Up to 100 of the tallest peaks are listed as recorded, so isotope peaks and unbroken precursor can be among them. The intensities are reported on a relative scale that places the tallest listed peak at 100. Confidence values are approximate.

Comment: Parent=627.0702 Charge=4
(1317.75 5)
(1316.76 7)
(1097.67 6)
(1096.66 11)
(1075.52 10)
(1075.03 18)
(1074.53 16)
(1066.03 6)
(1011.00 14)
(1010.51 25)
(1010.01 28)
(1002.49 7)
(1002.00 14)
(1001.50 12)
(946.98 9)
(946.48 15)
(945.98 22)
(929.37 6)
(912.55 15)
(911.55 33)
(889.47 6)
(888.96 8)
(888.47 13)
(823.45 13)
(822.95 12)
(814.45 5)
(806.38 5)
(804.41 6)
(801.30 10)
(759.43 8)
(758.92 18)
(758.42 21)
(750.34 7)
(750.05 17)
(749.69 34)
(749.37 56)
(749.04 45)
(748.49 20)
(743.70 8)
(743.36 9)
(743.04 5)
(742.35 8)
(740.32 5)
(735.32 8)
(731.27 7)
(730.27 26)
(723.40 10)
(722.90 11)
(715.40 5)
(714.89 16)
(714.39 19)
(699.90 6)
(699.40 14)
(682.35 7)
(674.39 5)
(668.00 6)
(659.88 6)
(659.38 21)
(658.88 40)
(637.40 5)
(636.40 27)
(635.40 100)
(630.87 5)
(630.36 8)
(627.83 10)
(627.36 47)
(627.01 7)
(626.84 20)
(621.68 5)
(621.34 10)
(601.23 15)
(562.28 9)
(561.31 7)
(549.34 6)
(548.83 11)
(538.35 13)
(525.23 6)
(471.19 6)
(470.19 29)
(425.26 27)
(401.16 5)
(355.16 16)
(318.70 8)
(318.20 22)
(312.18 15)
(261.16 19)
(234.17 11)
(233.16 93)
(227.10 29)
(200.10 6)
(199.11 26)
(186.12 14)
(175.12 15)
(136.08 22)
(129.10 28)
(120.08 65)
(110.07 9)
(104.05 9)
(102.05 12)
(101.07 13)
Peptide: FIPEQDMEAQGYGKYLPLLHR
P(correct): 0.99
Other contenders: none
Modifications: none
Elemental formula: C115H173N29O32S
Calculated monoisotopic mass: 2504.2522 Da
Mass error: -0.2 ppm
Intensity explained: 75%
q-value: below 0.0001
Source protein: Multifunctional fusion protein (msrB, B2UQK3)
Position in protein: 345-365
Observed mass: 2504.252 Da
Explained peaks: 635.40 [y5] | 233.16 [a2] | 120.08 [Imm-F] | 749.04 [y19+++] | 658.88 [y11++] | 911.55 [y7] | 470.19 [int PEQD] | 227.10 [int PE] | 1010.01 [y17++] | 425.26 [y3] | 636.40 [y5 13C] | 199.11 [int PE-CO] | 730.27 [int PEQDME] | 1010.51 [y17++ 13C] | 318.20 [y5++] | 945.98 [y16++] | 136.08 [Imm-Y] | 659.38 [y11++ 13C] | 758.42 [y13++] | 748.49 [y6] | 714.39 [y12-NH3++] | 261.16 [b2] | 758.92 [y13++ 13C] | 1074.53 [y18++] | 714.89 [y12-NH3++ 13C] | 355.16 [int PEQ] | 601.23 [int PEQDM] | 175.12 [y1] | 312.18 [y2] | 912.55 [y7 13C] | 946.48 [y16++ 13C] | 1002.00 [y17-NH3++ 13C] | 1011.00 [y17++ 13C2] | 186.12 [int GK] | 888.47 [y15++] | 538.35 [y4] | 823.45 [y14++ 13C] | 101.07 [Imm-Q] | 1001.50 [y17-NH3++] | 102.05 [Imm-E] | 822.95 [y14++] | 234.17 [a2 13C] | 548.83 [y9++] | 1096.66 [y9] | 722.90 [y12++] | 723.40 [y12++ 13C] | 104.05 [Imm-M] | 110.07 [Imm-H] | 946.98 [y16++ 13C2] | 630.36 [y10++] | 318.70 [y5++ 13C] | 759.43 [y13++ 13C2] | 888.96 [y15++ 13C] | 731.27 [int PEQDME 13C] | 1316.76 [y11] | 1097.67 [y9 13C] | 659.88 [y11++ 13C2] | 200.10 [int AQ] | 471.19 [int PEQD 13C] | 549.34 [y9++ 13C] | 1066.03 [y18-NH3++] | 637.40 [y5 13C2] | 630.87 [y10++ 13C] | 1317.75 [y11 13C] | 814.45 [y14-NH3++] | 715.40 [y12-NH3++ 13C2]

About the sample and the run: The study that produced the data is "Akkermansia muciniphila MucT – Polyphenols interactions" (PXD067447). Species: Akkermansia muciniphila ATCC BAA-835. The proteins were cleaved with trypsin. Mass spectrometer: Orbitrap Exploris 480. Fragmentation method: HCD.